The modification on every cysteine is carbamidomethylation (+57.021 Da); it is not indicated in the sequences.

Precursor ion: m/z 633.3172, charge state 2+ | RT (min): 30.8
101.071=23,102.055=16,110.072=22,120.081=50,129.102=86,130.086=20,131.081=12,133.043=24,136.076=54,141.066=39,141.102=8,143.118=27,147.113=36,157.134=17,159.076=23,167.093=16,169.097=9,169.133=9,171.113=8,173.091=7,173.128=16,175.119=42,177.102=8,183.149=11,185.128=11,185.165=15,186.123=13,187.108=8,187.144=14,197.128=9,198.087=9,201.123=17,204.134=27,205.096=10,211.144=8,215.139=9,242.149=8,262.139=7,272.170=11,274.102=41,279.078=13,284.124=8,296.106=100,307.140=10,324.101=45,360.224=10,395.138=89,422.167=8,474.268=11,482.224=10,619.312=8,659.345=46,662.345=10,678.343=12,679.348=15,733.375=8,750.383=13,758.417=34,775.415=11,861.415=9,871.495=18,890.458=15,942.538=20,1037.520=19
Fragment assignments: y1 +K at 147.113, y2 +G at 204.134, y4 +GV at 360.224, y5 +N at 474.268, y7 +GQ at 659.345, y8 +V at 758.417, y9 +L at 871.495, y10 +A at 942.538, b2 +CY at 324.101, b3 +A at 395.138, y1-18 at 129.102, y1-17 at 130.086, y2-18 at 186.123, y2-17 at 187.108, a1 at 133.043, a2 at 296.106, internal-AL-28 at 157.134, internal-AL at 185.128, imm Q at 101.071, imm Y at 136.076
Match: CYALVGQNGVGK
How sure: almost certain, 99%
Modified residues: only the fixed ones
Formula: C54H88N16O17S
Mass error: -2.8 ppm
Bond coverage: 8 of 11
From protein: ABC transporter domain-containing protein (PTTT1_LOCUS4384, A0A8J9TDT9)

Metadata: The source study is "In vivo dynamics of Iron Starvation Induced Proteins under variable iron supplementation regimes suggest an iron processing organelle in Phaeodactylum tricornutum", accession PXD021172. Taxon: Phaeodactylum tricornutum. Recorded for this sample: material: cells. The sample was digested using trypsin. Data acquired on Q Exactive Plus.